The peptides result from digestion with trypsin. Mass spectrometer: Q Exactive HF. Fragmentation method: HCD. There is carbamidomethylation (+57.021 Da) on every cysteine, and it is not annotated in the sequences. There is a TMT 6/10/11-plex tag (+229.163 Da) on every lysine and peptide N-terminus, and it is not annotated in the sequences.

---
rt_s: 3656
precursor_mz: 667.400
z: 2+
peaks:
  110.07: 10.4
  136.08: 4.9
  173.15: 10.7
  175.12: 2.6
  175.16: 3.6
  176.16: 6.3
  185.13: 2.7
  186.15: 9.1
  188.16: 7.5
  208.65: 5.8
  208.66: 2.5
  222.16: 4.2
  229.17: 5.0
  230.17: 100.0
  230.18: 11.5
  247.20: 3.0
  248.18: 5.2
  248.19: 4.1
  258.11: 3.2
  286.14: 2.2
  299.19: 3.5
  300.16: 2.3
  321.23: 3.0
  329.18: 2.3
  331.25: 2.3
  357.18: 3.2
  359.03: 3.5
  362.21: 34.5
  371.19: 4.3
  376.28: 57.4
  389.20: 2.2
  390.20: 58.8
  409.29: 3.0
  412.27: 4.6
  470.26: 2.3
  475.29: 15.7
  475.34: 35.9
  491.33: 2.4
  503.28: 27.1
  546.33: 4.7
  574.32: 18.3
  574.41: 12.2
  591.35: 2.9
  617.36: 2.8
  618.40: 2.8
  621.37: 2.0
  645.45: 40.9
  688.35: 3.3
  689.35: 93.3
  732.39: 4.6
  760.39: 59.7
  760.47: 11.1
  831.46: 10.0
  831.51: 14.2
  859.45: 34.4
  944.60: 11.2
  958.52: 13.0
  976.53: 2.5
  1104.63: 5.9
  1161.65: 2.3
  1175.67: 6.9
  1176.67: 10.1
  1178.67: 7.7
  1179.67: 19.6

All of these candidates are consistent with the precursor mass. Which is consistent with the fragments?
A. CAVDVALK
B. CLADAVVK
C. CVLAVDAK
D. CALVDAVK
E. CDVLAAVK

B, i.e. CLADAVVK. A count of matched b and y ions gives 4 for A, 14 for B, 4 for C, 8 for D and 6 for E.

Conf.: 0.99
Fragment ions:
- 185.13: internal LA
- 230.17: tag ion
- 258.11: internal ADA
- 286.14: internal DAV
- 300.16: internal LAD
- 357.18: internal ADAV
- 362.21: a1
- 371.19: internal LADA
- 376.28: y1
- 390.20: b1
- 475.29: a2
- 475.34: y2
- 503.28: b2
- 546.33: a3
- 574.32: b3
- 574.41: y3
- 645.45: y4
- 689.35: b4
- 732.39: a5
- 760.39: b5
- 760.47: y5
- 831.46: a6
- 831.51: y6
- 859.45: b6
- 944.60: y7
- 958.52: b7